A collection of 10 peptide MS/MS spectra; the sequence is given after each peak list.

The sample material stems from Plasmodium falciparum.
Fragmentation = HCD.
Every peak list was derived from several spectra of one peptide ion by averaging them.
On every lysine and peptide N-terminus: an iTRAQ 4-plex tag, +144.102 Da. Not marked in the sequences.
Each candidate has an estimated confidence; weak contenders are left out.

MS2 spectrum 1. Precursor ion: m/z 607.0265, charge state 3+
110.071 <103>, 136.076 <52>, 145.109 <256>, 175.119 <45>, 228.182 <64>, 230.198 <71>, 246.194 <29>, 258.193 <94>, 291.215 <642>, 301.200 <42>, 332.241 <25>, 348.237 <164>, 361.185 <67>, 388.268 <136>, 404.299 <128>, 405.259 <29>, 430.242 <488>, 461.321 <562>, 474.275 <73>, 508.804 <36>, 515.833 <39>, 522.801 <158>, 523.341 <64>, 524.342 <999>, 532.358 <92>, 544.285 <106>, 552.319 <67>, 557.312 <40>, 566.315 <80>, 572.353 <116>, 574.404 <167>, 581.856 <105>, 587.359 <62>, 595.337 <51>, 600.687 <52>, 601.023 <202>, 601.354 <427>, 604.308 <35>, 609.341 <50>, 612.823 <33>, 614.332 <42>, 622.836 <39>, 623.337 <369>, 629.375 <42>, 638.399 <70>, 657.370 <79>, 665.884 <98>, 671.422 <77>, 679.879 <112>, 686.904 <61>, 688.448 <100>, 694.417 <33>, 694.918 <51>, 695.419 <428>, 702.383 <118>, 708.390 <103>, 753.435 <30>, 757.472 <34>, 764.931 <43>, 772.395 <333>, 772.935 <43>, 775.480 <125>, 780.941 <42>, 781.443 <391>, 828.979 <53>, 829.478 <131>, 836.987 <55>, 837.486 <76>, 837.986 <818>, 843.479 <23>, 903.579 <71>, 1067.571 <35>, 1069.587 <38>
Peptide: LGDNLDKSNIGIK
ID confidence: secure
Competing matches: none in contention
Modified residues: only the fixed ones
Theoretical neutral mass: 1818.0576 Da
Intensity explained: 70%
Protein match: T-complex protein 1 subunit eta (MAL3P3.6, O77323)
Taxon: Plasmodium falciparum
Residues whose order the peaks leave open: G2-D3
Peak labels: 145.109 [tag ion], 230.198 [a1], 258.193 [b1], 291.215 [y1], 404.299 [y2], 430.242 [b3], 461.321 [y3], 474.275 [internal KSN], 515.833 [y7-NH3++], 522.801 [b7++], 524.342 [y7++], 544.285 [b4], 557.312 [b8-H2O++], 566.315 [b8++], 574.404 [y4], 581.856 [y8++], 587.359 [internal KSNI], 601.023 [precursor-H2O+++], 601.354 [precursor-NH3+++], 614.332 [b9-H2O++], 623.337 [b9++], 629.375 [a5], 638.399 [y9++], 657.370 [b5], 671.422 [y5-NH3], 679.879 [b10++], 686.904 [y10-NH3++], 688.448 [y5], 695.419 [y10++], 708.390 [b11++], 757.472 [y6-H2O], 764.931 [b12++], 772.395 [b6], 772.935 [y12-NH3++], 775.480 [y6], 781.443 [y12++]

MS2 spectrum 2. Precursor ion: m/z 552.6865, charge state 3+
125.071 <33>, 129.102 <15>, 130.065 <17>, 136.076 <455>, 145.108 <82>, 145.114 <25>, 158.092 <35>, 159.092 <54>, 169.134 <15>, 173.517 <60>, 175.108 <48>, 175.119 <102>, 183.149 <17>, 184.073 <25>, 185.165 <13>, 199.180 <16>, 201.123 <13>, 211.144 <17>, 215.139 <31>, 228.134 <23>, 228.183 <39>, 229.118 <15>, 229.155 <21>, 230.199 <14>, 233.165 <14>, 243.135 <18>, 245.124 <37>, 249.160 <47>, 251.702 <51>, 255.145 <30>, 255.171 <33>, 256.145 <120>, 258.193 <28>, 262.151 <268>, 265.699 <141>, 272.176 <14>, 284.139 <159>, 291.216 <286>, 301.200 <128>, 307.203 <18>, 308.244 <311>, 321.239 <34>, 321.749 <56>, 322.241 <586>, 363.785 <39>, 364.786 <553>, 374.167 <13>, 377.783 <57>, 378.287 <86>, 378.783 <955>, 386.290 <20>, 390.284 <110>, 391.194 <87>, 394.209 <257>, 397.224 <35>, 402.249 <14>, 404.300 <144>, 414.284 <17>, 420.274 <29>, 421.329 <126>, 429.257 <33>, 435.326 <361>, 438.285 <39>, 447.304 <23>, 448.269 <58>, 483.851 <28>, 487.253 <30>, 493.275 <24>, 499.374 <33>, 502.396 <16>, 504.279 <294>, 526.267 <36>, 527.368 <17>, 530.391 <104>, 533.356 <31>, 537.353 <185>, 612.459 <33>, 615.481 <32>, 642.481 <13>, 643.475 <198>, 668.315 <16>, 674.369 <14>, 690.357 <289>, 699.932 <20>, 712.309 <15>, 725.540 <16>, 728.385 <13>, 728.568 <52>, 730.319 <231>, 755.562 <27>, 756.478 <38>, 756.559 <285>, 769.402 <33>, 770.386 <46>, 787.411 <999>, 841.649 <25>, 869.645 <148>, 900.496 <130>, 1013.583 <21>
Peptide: LKLLLPWLESR
ID confidence: secure
Competing matches: none in contention
Modified residues: only the fixed ones
Theoretical neutral mass: 1655.0378 Da
Intensity explained: 62%
Residues whose order the peaks leave open: none
Peak labels: 145.108 [tag ion], 158.092 [y1-NH3], 159.092 [Imm-W], 175.119 [y1], 183.149 [internal LP-CO], 211.144 [internal LP], 215.139 [internal LE-CO], 230.199 [a1], 243.135 [internal LE], 245.124 [y2-NH3], 256.145 [internal PW-CO], 258.193 [b1], 262.151 [y2], 265.699 [b2++], 284.139 [internal PW], 322.241 [b3++], 374.167 [y3-NH3], 378.783 [b4++], 386.290 [internal KL], 391.194 [y3], 394.209 [y6++], 397.224 [internal LPW], 435.326 [b5++], 483.851 [b6++], 487.253 [y4-NH3], 499.374 [internal KLL], 502.396 [a2], 504.279 [y4], 526.267 [internal PWLE], 530.391 [b2], 612.459 [internal KLLL], 615.481 [a3], 643.475 [b3], 690.357 [y5], 699.932 [y10++], 728.568 [a4], 756.559 [b4], 769.402 [y6-H2O], 770.386 [y6-NH3], 787.411 [y6], 841.649 [a5], 869.645 [b5], 900.496 [y7], 1013.583 [y8]

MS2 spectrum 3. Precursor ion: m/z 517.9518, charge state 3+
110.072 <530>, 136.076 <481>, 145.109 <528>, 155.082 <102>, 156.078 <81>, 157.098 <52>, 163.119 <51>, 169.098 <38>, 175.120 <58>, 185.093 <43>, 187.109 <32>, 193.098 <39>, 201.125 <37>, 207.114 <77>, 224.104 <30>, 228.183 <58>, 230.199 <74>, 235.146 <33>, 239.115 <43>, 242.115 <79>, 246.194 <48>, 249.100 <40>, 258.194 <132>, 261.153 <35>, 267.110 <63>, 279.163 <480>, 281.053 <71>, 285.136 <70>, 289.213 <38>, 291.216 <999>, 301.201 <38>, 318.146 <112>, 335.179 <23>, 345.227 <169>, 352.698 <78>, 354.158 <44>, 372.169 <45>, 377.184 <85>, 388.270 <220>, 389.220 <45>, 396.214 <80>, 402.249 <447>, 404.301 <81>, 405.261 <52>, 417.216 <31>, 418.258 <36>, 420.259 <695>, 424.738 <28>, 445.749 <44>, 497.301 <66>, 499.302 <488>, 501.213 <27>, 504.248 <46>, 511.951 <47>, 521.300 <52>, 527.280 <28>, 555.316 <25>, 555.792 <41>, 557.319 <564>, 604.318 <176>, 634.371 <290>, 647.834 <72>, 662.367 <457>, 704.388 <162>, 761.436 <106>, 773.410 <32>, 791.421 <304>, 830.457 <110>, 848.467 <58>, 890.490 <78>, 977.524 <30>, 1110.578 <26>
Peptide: ISPGYVSFHEK
ID confidence: secure
Competing matches: none in contention
Modified residues: only the fixed ones
Theoretical neutral mass: 1550.8337 Da
Intensity explained: 86%
Protein match: DNA/RNA-binding protein ALBA4 (ALBA4, A0A5K1K8Y8)
Taxon: Plasmodium falciparum
Residues whose order the peaks leave open: none
Peak labels: 110.072 [Imm-H], 136.076 [Imm-Y], 145.109 [tag ion], 155.082 [internal PG], 157.098 [internal SP-CO], 169.098 [internal VS-H2O], 185.093 [internal SP], 187.109 [internal VS], 224.104 [internal SPG-H2O], 230.199 [a1], 239.115 [internal HE-CO], 242.115 [internal SPG], 249.100 [internal HE-H2O], 258.194 [b1], 267.110 [internal HE], 279.163 [y3++], 285.136 [internal FH], 291.216 [y1], 318.146 [internal PGY], 345.227 [b2], 352.698 [y4++], 354.158 [internal SFH-H2O], 372.169 [internal SFH], 396.214 [y5++], 402.249 [y2-H2O], 417.216 [internal PGYV], 420.259 [y2], 445.749 [y6++], 499.302 [b4], 501.213 [internal SFHE], 504.248 [internal PGYVS], 511.951 [precursor-H2O+++], 527.280 [y7++], 555.792 [y8++], 557.319 [y3], 604.318 [y9++], 634.371 [a5], 647.834 [y10++], 662.367 [b5], 704.388 [y4], 761.436 [b6], 773.410 [y5-H2O], 791.421 [y5], 830.457 [b7-H2O], 848.467 [b7], 890.490 [y6], 977.524 [b8-H2O], 1110.578 [y8]

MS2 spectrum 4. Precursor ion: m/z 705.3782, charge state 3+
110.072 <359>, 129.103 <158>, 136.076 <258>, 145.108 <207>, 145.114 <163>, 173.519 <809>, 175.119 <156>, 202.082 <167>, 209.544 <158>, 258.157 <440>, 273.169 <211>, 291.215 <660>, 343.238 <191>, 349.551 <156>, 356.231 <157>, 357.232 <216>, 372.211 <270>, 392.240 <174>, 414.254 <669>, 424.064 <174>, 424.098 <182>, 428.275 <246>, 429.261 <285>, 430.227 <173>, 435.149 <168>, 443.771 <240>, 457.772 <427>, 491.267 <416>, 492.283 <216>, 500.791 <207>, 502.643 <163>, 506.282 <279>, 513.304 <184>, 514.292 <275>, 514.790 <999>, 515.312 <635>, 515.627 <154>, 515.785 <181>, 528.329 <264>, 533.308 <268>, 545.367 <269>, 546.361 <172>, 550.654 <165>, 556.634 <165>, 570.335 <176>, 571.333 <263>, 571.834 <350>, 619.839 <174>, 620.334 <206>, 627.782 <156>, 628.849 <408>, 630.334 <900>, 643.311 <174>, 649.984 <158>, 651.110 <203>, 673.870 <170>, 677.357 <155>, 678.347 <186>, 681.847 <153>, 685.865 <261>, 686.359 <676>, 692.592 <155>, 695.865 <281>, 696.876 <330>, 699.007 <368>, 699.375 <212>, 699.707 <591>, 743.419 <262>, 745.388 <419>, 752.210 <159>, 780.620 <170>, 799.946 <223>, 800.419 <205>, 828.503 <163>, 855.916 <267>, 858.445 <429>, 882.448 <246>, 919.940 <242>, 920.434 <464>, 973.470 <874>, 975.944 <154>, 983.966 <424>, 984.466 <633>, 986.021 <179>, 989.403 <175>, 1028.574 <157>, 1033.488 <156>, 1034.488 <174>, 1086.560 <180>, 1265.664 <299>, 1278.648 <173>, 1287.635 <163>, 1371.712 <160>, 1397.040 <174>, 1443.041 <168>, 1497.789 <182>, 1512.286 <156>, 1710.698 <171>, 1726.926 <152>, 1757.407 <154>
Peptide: KQPANSNLDDIDSHK
ID confidence: secure
Competing matches: none in contention
Modified residues: only the fixed ones
Theoretical neutral mass: 2113.1129 Da
Intensity explained: 44%
Residues whose order the peaks leave open: K1-Q2, P3-A4
Peak labels: 110.072 [Imm-H], 145.108 [tag ion], 202.082 [internal NS], 258.157 [y3++], 291.215 [y1], 357.232 [b4++], 372.211 [y5++], 414.254 [b5++], 428.275 [y2], 457.772 [b6++], 506.282 [b7-NH3++], 514.790 [b7++], 515.312 [y3], 545.367 [b2], 571.333 [b8++], 571.834 [b8++ M+1], 619.839 [b9-H2O++], 620.334 [b9-NH3++], 628.849 [b9++], 630.334 [y4], 677.357 [b10-H2O++], 686.359 [b10++], 699.375 [precursor-H2O+++], 699.707 [precursor-NH3+++], 743.419 [y5], 800.419 [b12++], 858.445 [y6], 973.470 [y7], 1028.574 [b7], 1086.560 [y8], 1287.635 [y10], 1371.712 [b10]

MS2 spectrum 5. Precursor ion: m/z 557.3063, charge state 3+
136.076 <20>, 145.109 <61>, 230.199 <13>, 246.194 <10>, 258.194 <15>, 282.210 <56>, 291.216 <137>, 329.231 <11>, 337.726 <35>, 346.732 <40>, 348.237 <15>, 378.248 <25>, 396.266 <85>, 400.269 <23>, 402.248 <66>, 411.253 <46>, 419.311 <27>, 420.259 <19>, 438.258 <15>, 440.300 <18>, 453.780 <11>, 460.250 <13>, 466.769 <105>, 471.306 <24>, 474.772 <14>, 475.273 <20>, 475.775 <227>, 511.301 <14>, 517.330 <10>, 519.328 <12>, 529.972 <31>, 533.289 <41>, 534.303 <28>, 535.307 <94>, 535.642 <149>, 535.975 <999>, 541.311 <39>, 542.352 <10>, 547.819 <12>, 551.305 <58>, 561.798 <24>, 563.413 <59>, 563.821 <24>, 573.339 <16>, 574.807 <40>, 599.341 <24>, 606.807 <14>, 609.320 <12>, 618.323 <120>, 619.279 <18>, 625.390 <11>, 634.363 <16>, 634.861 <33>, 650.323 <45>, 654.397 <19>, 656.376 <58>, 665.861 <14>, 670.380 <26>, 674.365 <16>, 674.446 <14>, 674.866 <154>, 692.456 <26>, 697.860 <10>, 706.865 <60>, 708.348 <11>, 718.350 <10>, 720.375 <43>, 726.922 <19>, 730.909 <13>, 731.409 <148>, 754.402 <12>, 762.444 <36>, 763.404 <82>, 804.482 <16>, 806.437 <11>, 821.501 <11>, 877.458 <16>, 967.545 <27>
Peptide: ILSM[+15.9949]DEEEKK
ID confidence: secure
Competing matches: none in contention
Modified residues: oxidation on M4
Theoretical neutral mass: 1668.8970 Da
Intensity explained: 65%
Residues whose order the peaks leave open: none
Peak labels: 145.109 [tag ion], 230.199 [a1], 258.194 [b1], 282.210 [y2++], 291.216 [y1], 337.726 [y3-H2O++], 346.732 [y3++], 402.248 [y4-H2O++], 411.253 [y4++], 440.300 [b3-H2O], 466.769 [y5-H2O++], 475.775 [y5++], 533.289 [y6++], 535.975 [precursor-CH4SO+++], 551.305 [precursor-H2O+++], 563.413 [y2], 574.807 [y7-CH4SO++], 606.807 [y7++], 618.323 [y8-CH4SO++], 650.323 [y8++], 656.376 [b5-CH4SO], 674.446 [y3-H2O], 674.866 [y9-CH4SO++], 692.456 [y3], 697.860 [y9-H2O++], 706.865 [y9++], 720.375 [b5], 821.501 [y4]

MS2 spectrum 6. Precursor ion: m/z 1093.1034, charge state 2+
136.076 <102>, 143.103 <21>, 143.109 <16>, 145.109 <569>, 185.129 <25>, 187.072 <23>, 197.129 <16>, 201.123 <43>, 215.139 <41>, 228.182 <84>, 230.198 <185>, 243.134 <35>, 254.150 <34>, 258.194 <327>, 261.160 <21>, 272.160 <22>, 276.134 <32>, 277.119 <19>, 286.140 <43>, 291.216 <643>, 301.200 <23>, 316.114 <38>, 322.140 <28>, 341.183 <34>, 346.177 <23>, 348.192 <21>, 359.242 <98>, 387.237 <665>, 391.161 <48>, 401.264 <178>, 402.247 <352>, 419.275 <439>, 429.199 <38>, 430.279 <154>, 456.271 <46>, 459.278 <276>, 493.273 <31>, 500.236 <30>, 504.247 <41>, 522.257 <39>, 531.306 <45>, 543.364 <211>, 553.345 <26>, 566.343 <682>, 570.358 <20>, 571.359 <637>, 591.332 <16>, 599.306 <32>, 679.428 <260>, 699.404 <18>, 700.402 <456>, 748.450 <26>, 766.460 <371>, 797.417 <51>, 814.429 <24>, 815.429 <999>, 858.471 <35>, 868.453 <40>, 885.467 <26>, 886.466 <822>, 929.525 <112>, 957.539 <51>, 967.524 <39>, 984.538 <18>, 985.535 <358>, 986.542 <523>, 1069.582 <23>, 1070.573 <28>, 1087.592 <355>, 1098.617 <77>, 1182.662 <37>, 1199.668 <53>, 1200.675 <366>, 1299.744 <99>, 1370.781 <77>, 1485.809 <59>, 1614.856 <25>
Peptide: LEALEDAVLTGYSLFQK
ID confidence: secure
Competing matches: none in contention
Modified residues: only the fixed ones
Theoretical neutral mass: 2184.1922 Da
Intensity explained: 92%
Protein match: Merozoite surface protein 1 (MSP1, Q8I0U8)
Taxon: Plasmodium falciparum
Residues whose order the peaks leave open: A3-L4
Peak labels: 136.076 [Imm-Y], 145.109 [tag ion], 185.129 [internal AL], 187.072 [internal DA], 197.129 [internal LT-H2O], 201.123 [internal SL], 215.139 [internal LT], 230.198 [a1], 243.134 [internal LE], 254.150 [internal LTG-H2O], 258.194 [b1], 261.160 [internal LF], 272.160 [internal LTG], 276.134 [internal FQ], 286.140 [internal DAV], 291.216 [y1], 316.114 [internal EDA], 322.140 [internal TGY], 348.192 [internal SLF], 359.242 [a2], 387.237 [b2], 401.264 [y2-H2O], 402.247 [y2-NH3], 419.275 [y2], 429.199 [internal ALED], 430.279 [a3], 543.364 [a4], 553.345 [b4-H2O], 566.343 [y3], 571.359 [b4], 679.428 [y4], 700.402 [b5], 748.450 [y5-H2O], 766.460 [y5], 797.417 [b6-H2O], 815.429 [b6], 858.471 [a7], 868.453 [b7-H2O], 886.466 [b7], 929.525 [y6], 957.539 [a8], 967.524 [b8-H2O], 985.535 [b8], 986.542 [y7], 1069.582 [y8-H2O], 1070.573 [y8-NH3], 1087.592 [y8], 1098.617 [b9], 1182.662 [y9-H2O], 1199.668 [b10], 1200.675 [y9], 1299.744 [y10], 1370.781 [y11], 1485.809 [y12], 1614.856 [y13]

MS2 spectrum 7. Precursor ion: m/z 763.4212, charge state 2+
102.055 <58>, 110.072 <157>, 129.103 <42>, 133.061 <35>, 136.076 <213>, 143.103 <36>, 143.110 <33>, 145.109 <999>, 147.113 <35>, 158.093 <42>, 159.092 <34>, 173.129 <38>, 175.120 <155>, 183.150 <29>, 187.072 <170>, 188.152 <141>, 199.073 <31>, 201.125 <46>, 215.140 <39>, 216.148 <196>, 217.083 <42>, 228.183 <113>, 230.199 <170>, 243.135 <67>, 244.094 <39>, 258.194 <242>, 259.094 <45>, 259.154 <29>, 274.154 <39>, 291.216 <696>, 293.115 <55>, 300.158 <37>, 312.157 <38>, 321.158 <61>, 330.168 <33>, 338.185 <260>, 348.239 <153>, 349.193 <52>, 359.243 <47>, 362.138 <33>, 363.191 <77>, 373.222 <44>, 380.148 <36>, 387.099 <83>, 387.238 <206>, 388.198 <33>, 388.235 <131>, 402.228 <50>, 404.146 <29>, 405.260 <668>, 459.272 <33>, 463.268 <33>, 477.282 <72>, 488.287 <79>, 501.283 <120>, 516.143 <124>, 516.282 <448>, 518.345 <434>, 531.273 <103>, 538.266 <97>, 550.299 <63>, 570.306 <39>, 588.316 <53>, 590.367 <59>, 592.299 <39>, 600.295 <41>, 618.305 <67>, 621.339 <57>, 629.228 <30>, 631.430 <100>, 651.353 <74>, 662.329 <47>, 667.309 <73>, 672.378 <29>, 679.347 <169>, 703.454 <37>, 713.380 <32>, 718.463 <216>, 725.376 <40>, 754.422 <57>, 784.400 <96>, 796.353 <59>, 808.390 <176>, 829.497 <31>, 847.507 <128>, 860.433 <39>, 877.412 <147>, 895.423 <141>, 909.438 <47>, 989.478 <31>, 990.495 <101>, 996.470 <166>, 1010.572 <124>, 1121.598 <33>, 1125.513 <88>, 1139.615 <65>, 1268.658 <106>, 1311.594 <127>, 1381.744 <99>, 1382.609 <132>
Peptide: IEEYESIINK
ID confidence: secure
Competing matches: none in contention
Modified residues: only the fixed ones
Theoretical neutral mass: 1524.8279 Da
Intensity explained: 59%
Residues whose order the peaks leave open: none
Peak labels: 102.055 [Imm-E], 136.076 [Imm-Y], 145.109 [tag ion], 173.129 [internal SI-CO], 199.073 [internal ES-H2O], 201.125 [internal SI], 217.083 [internal ES], 230.199 [a1], 258.194 [b1], 259.094 [internal EE], 291.216 [y1], 293.115 [internal EY], 312.157 [internal ESI-H2O], 330.168 [internal ESI], 359.243 [a2], 362.138 [internal YES-H2O], 380.148 [internal YES], 387.238 [b2], 388.235 [y2-NH3], 405.260 [y2], 488.287 [a3], 516.282 [b3], 518.345 [y3], 570.306 [y8++], 631.430 [y4], 651.353 [a4], 679.347 [b4], 718.463 [y5], 754.422 [precursor-H2O++], 808.390 [b5], 829.497 [y6-H2O], 847.507 [y6], 877.412 [b6-H2O], 895.423 [b6], 990.495 [b7-H2O], 1010.572 [y7], 1121.598 [b8], 1139.615 [y8], 1268.658 [y9]

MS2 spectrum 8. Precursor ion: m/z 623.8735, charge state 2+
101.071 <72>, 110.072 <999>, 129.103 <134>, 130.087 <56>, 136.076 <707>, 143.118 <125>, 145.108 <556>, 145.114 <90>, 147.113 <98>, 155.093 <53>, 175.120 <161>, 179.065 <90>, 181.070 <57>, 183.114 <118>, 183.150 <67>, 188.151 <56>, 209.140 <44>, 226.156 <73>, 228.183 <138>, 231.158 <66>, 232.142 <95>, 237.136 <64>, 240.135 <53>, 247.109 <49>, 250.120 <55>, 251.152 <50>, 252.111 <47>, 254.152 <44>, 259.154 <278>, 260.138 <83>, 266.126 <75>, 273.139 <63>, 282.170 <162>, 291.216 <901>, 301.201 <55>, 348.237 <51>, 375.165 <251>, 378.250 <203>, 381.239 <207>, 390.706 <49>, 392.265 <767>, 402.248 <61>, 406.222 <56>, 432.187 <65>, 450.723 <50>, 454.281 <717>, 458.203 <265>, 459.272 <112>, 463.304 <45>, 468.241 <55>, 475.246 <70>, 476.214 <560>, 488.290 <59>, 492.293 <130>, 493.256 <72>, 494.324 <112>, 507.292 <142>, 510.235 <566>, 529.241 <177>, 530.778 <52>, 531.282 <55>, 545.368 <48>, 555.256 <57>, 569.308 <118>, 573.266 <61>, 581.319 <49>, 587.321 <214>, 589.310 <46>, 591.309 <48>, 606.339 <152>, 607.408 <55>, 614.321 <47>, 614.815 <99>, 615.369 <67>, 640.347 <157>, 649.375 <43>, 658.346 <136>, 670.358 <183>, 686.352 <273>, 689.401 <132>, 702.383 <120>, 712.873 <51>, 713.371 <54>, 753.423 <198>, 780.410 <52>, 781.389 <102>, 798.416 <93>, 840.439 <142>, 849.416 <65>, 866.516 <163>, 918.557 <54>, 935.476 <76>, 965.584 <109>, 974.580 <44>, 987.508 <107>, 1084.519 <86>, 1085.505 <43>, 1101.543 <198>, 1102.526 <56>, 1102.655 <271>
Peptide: HVILADYK
ID confidence: secure
Competing matches: none in contention
Modified residues: only the fixed ones
Theoretical neutral mass: 1245.7325 Da
Intensity explained: 34%
Residues whose order the peaks leave open: none
Peak labels: 110.072 [Imm-H], 136.076 [Imm-Y], 145.108 [tag ion], 282.170 [b1], 291.216 [y1], 381.239 [b2], 454.281 [y2], 494.324 [b3], 569.308 [y3], 607.408 [b4], 615.369 [precursor-NH3++], 640.347 [y4], 866.516 [y6], 965.584 [y7]

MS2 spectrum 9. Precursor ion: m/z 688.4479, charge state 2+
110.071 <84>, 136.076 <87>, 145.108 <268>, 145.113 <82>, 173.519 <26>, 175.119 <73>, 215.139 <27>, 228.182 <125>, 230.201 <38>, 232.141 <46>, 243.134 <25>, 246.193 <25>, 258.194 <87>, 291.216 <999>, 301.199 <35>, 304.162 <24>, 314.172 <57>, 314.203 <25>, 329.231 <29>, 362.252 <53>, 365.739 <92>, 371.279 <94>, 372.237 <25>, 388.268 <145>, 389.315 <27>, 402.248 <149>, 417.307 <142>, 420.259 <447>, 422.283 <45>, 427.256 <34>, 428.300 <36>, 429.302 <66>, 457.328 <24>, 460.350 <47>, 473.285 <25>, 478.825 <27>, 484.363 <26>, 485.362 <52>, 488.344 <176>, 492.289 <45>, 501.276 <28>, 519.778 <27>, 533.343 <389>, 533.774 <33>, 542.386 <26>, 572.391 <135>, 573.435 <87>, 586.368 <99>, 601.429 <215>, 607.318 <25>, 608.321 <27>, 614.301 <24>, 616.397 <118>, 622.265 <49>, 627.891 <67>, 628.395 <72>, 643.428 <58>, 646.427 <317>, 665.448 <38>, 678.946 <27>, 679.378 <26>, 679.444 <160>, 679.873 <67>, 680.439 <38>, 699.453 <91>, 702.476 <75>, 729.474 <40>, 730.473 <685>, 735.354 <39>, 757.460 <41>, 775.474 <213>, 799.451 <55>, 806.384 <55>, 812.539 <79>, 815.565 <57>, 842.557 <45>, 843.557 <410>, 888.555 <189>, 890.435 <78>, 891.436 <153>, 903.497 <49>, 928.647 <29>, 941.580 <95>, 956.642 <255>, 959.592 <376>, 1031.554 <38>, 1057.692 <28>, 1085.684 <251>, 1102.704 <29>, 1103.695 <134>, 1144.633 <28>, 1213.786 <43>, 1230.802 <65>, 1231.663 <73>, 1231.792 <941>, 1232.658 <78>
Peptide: KALEILEK
ID confidence: secure
Competing matches: none in contention
Modified residues: only the fixed ones
Theoretical neutral mass: 1374.8812 Da
Intensity explained: 59%
Residues whose order the peaks leave open: none
Peak labels: 145.108 [tag ion], 215.139 [internal LE-CO], 243.134 [internal LE], 291.216 [y1], 314.172 [internal ALE], 365.739 [b4++], 389.315 [a1], 402.248 [y2-H2O], 417.307 [b1], 420.259 [y2], 422.283 [b5++], 427.256 [internal ALEI], 460.350 [a2], 478.825 [b6++], 488.344 [b2], 533.343 [y3], 573.435 [a3], 601.429 [b3], 646.427 [y4], 679.444 [precursor-H2O++], 702.476 [a4], 730.473 [b4], 757.460 [y5-H2O], 775.474 [y5], 815.565 [a5], 843.557 [b5], 888.555 [y6], 928.647 [a6], 941.580 [y7-H2O], 956.642 [b6], 959.592 [y7], 1057.692 [a7], 1085.684 [b7]

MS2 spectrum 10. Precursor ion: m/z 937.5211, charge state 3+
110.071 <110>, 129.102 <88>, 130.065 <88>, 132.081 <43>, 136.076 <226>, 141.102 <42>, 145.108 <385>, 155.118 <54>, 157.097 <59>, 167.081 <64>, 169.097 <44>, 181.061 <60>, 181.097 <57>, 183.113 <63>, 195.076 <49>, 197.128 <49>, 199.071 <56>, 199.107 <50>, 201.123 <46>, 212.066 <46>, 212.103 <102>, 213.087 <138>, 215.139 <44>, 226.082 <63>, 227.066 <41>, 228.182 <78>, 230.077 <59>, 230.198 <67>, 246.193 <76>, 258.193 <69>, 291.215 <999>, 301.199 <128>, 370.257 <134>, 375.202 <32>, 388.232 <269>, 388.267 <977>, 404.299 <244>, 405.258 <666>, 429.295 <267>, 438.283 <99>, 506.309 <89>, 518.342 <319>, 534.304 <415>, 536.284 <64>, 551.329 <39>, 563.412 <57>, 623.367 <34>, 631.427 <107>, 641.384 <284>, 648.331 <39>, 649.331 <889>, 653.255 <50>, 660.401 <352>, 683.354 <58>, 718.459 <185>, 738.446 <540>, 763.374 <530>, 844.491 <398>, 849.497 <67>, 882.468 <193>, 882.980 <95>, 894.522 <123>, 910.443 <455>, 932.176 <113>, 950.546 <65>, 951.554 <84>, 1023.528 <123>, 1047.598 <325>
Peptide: LFEDNFLTPNGVKPTMSLINK
ID confidence: secure
Competing matches: none in contention
Modified residues: only the fixed ones
Theoretical neutral mass: 2809.5414 Da
Intensity explained: 66%
Residues whose order the peaks leave open: T8-N10, G11-V12, I19-N20
Peak labels: 129.102 [internal GV-CO], 145.108 [tag ion], 157.097 [internal GV], 181.097 [internal TP-H2O], 183.113 [internal SL-H2O], 197.128 [internal LT-H2O], 199.107 [internal TP], 201.123 [internal SL], 212.103 [internal PN], 215.139 [internal LT], 230.077 [internal DN], 230.198 [a1], 258.193 [b1], 291.215 [y1], 370.257 [internal KP], 375.202 [internal NFL], 388.232 [y2-NH3], 405.258 [b2], 429.295 [internal GVK], 506.309 [a3], 518.342 [y3], 534.304 [b3], 631.427 [y4], 649.331 [b4], 660.401 [y9++], 718.459 [y5], 738.446 [y11++], 763.374 [b5], 849.497 [y6], 894.522 [y14++], 910.443 [b6], 950.546 [y7], 1023.528 [b7], 1047.598 [y8]